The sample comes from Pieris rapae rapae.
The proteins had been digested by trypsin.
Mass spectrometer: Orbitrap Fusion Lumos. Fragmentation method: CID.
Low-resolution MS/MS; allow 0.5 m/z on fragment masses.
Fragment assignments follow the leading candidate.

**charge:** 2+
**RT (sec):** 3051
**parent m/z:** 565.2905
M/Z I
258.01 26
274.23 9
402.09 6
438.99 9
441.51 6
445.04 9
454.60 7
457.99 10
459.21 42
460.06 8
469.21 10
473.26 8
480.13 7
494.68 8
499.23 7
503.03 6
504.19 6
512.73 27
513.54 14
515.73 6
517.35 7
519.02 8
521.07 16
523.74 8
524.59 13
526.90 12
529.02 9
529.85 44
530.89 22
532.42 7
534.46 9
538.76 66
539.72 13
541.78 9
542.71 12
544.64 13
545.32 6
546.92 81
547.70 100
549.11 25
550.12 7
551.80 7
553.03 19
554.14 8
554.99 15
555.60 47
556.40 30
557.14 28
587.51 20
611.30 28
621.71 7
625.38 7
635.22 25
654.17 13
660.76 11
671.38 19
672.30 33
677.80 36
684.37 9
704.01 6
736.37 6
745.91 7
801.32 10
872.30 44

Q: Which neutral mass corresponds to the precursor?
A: 1128.566 Da, where the mass equals 2 times (m/z − 1.00728).

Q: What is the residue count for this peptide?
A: Number of residues: 10.

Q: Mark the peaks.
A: 274.23 y2+; 402.09 y3+; 459.21 y4+; 672.30 y6+; 801.32 y7+; 872.30 y8+; 529.85 y9++; 258.01 b2+; 457.99 b4+; 671.38 b6+; 460.06 y4+ M+1

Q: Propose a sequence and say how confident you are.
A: AWAENVGQVR
Estimated probability: 99%

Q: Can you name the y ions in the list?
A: y2, y3, y4, y6, y7, y8 and y9.

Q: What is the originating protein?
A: AAA+ ATPase domain-containing protein (PIBRA_LOCUS7755, A0A9P0TLZ5, Pieris brassicae), residues 643 to 652 (other genes whose proteins hold it: 1).

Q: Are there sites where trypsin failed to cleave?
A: None were missed.

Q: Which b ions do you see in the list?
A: b2, b4 and b6.